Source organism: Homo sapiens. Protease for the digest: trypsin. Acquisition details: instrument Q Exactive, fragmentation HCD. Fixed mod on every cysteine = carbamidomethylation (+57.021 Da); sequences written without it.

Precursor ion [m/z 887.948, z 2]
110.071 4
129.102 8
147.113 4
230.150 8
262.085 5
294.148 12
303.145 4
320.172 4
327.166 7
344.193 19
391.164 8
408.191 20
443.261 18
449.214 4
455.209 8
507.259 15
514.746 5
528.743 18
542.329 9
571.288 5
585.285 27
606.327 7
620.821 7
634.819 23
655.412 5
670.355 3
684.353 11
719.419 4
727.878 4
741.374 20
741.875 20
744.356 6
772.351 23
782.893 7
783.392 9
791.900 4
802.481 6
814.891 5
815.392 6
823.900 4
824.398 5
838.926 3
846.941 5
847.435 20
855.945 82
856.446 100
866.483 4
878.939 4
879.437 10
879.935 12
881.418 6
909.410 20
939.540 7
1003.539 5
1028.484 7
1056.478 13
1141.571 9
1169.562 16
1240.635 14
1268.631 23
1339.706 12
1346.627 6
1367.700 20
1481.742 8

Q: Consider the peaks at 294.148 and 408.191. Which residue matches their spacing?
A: The separation is 114.043, consistent with asparagine (N) at residue mass 114.043.

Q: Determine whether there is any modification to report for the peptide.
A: Yes, it bears oxidation on M12.

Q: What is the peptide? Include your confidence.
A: YREWHHFLVVNM(+15.99)K
Probability: 99%

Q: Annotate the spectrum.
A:
mz,ion
110.071,imm. H
129.102,y1-H2O
147.113,y1
230.150,y2-CH4SO
262.085,int(NM(+15.99))
294.148,y2
303.145,b2-NH3
320.172,b2
344.193,y3-CH4SO
391.164,y3-NH3
408.191,y3
443.261,y4-CH4SO
449.214,b3
455.209,b6²⁺
507.259,y4
528.743,b7²⁺
542.329,y5-CH4SO
585.285,b8²⁺
606.327,y5
634.819,b9²⁺
655.412,y6-CH4SO
684.353,b10²⁺
741.374,b11²⁺
741.875,b11²⁺+i
744.356,a5
772.351,b5
802.481,y7-CH4SO
814.891,b12²⁺
815.392,b12²⁺+i
855.945,p-CH4SO²⁺
856.446,p-CH4SO²⁺+i
866.483,y7
878.939,p-H2O²⁺
879.437,p-NH3²⁺
879.935,p-NH3²⁺+i
881.418,a6
909.410,b6
939.540,y8-CH4SO
1003.539,y8
1028.484,a7
1056.478,b7
1141.571,a8
1169.562,b8
1240.635,a9
1268.631,b9
1339.706,a10
1367.700,b10
1481.742,b11

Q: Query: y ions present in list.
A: y1, y2, y3, y4, y5, y7 and y8.

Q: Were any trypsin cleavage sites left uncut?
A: 1 missed, following R2.